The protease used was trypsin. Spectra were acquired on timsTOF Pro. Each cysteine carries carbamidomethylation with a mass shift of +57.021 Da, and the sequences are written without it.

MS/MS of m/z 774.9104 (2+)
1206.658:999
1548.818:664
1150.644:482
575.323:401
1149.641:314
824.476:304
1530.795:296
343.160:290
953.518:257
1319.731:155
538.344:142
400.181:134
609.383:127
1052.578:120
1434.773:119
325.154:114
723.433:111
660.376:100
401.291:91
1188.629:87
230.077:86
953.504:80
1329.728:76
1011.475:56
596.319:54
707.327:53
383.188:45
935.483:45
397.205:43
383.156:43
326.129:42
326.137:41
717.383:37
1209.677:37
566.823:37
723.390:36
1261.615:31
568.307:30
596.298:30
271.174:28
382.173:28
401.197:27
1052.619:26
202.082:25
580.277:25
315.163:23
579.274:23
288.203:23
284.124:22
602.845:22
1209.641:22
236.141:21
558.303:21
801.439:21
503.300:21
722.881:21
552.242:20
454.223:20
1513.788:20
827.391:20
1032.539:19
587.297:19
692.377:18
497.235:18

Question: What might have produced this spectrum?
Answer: NDLGPVETNAHLLR
Confidence: 99%

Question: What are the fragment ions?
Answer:
a2	202.082
b2	230.077
y2-NH3	271.174
y2	288.203
a3	315.163
b3-H2O	325.154
b3-NH3	326.137
b3	343.160
b4-H2O	382.173
b4-NH3	383.156
b4	400.181
y3	401.291
b5	497.235
y4	538.344
a6	568.307
y10²⁺	575.323
b6-NH3	579.274
b6	596.298
y5	609.383
y12²⁺	660.376
b7-H2O	707.327
y6	723.433
y7	824.476
y8	953.518
b10	1011.475
y9	1052.578
y10	1149.641
y11	1206.658
b12	1261.615
y12	1319.731
y13	1434.773
parent	1548.818